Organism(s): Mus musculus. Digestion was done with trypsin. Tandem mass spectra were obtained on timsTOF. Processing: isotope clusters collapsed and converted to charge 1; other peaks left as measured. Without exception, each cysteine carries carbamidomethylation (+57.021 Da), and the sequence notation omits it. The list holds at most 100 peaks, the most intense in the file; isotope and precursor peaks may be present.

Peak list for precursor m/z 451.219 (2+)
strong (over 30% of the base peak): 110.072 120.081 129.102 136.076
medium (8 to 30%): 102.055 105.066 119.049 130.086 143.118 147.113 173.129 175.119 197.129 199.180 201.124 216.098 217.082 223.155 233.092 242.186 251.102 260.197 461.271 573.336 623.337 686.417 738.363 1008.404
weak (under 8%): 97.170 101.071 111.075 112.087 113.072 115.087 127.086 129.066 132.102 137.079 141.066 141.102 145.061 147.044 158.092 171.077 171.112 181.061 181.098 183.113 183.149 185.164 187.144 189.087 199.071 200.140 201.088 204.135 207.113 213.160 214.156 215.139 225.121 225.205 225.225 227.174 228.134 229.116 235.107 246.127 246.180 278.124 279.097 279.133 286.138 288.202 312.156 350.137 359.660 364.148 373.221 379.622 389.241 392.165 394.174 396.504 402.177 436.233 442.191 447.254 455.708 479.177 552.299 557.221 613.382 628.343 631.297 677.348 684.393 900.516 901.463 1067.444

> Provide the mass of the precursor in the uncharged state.
900.423 Da, from (m/z − 1.00728) × 2.

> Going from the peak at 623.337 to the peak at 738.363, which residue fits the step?
Gap of 115.026 observed, consistent with residue mass 115.027 for aspartate (D).

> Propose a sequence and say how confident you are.
YDAYELK, firm

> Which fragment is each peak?
- 147.113: y1
- 260.197: y2
- 389.241: y3
- 552.299: y4
- 623.337: y5
- 738.363: y6
- 279.097: b2
- 350.137: b3
- 129.102: y1-H2O
- 130.086: y1-NH3
- 242.186: y2-H2O
- 251.102: a2
- 364.148: internal AYE
- 479.177: internal DAYE
- 102.055: Imm-E
- 136.076: Imm-Y
- 137.079: Imm-Y isotope

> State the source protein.
Annexin A5 (Anxa5, P48036), residues 89 to 95.

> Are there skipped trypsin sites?
The peptide contains none.